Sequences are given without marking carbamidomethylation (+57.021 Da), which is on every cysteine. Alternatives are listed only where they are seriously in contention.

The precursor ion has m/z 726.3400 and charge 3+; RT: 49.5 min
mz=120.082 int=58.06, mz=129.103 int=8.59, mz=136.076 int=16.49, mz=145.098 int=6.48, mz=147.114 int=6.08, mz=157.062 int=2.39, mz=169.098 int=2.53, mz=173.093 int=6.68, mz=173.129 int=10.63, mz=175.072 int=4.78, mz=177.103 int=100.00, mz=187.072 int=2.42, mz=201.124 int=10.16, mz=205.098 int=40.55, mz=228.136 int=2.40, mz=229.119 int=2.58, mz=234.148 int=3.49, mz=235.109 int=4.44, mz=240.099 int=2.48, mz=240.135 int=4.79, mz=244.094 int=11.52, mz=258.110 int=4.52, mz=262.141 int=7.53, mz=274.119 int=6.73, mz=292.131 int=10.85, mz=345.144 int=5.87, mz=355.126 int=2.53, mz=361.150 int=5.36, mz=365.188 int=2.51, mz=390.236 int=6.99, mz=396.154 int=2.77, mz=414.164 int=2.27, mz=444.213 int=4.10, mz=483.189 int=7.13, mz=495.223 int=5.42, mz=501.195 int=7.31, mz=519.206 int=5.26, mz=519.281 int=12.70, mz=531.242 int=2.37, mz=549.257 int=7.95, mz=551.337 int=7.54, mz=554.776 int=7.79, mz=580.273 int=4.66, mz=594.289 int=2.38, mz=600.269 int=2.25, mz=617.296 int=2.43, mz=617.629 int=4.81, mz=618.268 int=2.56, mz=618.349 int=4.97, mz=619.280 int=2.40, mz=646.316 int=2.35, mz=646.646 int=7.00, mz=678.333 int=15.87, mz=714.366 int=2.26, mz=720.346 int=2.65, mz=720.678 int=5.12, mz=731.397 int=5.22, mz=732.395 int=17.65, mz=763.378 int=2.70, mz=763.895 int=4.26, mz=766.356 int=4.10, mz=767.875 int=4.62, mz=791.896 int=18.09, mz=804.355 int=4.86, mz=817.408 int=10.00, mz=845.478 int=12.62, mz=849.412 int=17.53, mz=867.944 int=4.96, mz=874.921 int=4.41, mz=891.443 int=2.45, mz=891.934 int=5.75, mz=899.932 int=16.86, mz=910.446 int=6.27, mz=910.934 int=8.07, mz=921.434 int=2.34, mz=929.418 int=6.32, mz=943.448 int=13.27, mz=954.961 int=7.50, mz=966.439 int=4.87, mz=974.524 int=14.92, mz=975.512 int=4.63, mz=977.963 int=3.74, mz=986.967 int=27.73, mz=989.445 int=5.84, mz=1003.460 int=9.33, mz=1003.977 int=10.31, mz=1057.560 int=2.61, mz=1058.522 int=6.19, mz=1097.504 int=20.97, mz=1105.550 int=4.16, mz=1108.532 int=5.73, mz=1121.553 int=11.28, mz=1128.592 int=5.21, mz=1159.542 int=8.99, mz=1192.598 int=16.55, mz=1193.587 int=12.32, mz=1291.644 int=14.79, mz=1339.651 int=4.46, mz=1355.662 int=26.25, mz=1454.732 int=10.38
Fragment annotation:
120.082,imm(F)
129.103,y1-H2O
136.076,imm(Y)
147.114,y1
157.062,internal-SS-H2O
175.072,internal-SS
177.103,a2
201.124,internal-VE-CO
205.098,b2
228.136,internal-IN
229.119,internal-VE
235.109,internal-FS
244.094,internal-DGA
262.141,y2
274.119,b3-H2O
292.131,b3
345.144,internal-TDGA
361.150,b4-H2O
390.236,y3
519.281,y4
618.349,y5
678.333,y11++
720.346,p-H2O+++
720.678,p-NH3+++
732.395,y6
763.378,y13++
791.896,y14++
804.355,b9-H2O
817.408,y15-CH4SO++
845.478,y7
849.412,y15++
899.932,y16++
943.448,y17++
974.524,y8
977.963,y18-H2O++
986.967,y18++
1057.560,y9-CH4SO
1121.553,y9
1128.592,y10-CH4SO
1192.598,y10
1355.662,y11
1454.732,y12
Top candidate: GFSSTDGAVYAM(+15.99)EINVEKDK
How sure: very high, 99%
Mods: oxidation on M12 | Molecular formula: C93H145N23O35S | Cleavages seen: 18 of 19 | Order not shown by the fragments: G1-F2

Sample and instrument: The origin of the sample is Homo sapiens. Fragmentation = HCD.